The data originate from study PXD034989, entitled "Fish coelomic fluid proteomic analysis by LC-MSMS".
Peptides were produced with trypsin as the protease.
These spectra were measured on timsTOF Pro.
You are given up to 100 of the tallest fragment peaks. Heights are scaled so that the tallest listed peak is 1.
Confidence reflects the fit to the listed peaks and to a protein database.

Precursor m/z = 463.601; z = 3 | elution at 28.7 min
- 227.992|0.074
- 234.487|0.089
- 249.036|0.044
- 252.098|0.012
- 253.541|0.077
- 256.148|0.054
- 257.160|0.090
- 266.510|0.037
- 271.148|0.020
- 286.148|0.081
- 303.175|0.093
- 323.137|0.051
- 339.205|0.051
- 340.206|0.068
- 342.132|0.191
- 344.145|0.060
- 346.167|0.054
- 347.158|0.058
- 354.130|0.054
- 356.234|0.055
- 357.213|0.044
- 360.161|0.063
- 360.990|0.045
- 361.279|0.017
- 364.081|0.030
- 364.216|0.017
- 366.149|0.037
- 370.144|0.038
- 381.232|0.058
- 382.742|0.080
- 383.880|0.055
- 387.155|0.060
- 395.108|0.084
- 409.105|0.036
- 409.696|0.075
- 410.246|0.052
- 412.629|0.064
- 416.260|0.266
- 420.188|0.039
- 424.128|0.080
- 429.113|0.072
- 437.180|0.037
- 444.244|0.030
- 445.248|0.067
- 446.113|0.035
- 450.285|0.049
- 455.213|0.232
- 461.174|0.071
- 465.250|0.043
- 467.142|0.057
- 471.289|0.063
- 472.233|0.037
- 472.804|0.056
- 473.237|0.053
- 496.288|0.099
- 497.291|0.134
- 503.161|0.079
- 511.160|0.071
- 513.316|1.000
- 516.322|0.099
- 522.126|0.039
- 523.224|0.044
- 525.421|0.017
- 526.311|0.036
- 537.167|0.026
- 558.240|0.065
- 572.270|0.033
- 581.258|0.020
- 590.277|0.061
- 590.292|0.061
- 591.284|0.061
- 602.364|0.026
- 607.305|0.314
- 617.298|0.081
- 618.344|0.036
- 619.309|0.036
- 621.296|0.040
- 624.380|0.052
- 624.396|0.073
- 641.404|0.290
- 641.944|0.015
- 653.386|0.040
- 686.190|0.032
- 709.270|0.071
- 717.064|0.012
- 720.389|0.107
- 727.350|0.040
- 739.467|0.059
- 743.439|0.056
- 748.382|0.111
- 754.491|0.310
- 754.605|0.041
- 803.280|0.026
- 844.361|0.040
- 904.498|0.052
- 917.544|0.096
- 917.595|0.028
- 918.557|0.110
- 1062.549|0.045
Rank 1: KDDLYLKPIQR
Confidence in the match: 0.80
Competing matches: KDDLYIKPIQR (0.20)
Observed mass: 1387.781 Da
What each peak is (top candidate): 257.16 = y4++; 286.15 = y2-NH3; 303.18 = y2; 342.13 = b3-NH3; 344.15 = internal DDL; 416.26 = y3; 444.24 = a4; 455.21 = b4-NH3; 472.23 = b4; 496.29 = y4-NH3; 513.32 = y4; 617.30 = b5-H2O; 624.38 = y5-NH3; 641.40 = y5; 720.39 = a6; 748.38 = b6; 754.49 = y6; 917.54 = y7